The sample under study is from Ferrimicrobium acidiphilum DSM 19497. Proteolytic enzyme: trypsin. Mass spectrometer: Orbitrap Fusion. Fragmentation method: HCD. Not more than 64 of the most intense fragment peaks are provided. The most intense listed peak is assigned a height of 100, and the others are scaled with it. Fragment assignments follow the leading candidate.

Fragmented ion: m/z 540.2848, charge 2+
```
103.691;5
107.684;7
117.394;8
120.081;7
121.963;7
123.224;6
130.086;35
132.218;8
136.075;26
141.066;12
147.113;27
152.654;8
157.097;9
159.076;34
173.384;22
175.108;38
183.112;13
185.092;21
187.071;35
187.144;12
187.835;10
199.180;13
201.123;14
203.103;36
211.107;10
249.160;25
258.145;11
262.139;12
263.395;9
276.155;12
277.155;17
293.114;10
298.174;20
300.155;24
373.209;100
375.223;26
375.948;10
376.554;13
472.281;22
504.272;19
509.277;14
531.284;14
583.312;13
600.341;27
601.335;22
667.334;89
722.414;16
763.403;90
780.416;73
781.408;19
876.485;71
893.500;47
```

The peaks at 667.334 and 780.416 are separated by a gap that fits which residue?
The gap comes to 113.082. The residue that fits is leucine or isoleucine (L/I), residue mass 113.084.

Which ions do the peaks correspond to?
147.113 → y1 +K
262.139 → y2 +D
375.223 → y3 +I
504.272 → y4 +E
667.334 → y5 +Y
780.416 → y6 +L
893.500 → y7 +L
187.071 → b2 +GE
300.155 → b3 +L
130.086 → y1-NH3
876.485 → y7-NH3
159.076 → a2
531.284 → prec-H2O^2+
249.160 → internal LY-CO
277.155 → internal LY
293.114 → internal YE
136.075 → immonium Y

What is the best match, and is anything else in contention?
  GELLYEIDK (0.99)

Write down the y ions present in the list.
y1, y2, y3, y4, y5, y6 and y7.

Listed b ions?
b2 and b3.

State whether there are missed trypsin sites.
There are none.

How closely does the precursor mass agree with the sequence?
That is an error of +0.4 ppm, since the calculated m/z is 540.2846.